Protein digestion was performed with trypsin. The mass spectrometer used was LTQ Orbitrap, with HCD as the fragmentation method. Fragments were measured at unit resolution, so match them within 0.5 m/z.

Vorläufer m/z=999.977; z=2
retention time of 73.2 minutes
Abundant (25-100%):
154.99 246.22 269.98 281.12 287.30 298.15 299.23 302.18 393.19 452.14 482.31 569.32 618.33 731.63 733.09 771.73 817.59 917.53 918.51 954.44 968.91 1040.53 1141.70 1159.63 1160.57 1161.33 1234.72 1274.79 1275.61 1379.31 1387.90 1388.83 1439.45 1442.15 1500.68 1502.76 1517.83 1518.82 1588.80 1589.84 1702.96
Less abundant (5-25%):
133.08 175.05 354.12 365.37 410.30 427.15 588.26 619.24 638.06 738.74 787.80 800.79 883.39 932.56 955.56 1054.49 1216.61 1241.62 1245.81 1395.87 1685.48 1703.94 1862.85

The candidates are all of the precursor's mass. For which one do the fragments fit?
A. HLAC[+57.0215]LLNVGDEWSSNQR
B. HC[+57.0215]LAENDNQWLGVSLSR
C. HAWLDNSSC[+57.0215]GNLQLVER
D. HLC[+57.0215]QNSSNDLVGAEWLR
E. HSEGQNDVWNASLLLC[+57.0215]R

Candidate B. Matches among the b and y ions: 3 for A, 13 for B, 2 for C, 3 for D and 3 for E.

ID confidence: 0.99
Assignments:
175.05	y1
618.33	y6
731.63	y7
917.53	y8
1159.63	y10
1274.79	y11
638.06	y11^2+
1388.83	y12
1517.83	y13
1588.80	y14
298.15	b2
482.31	b4
954.44	b8
1141.70	y10-H2O
393.19	b3-H2O
1054.49	a9
1160.57	y10 iso1
1518.82	y13 iso1
1589.84	y14 iso1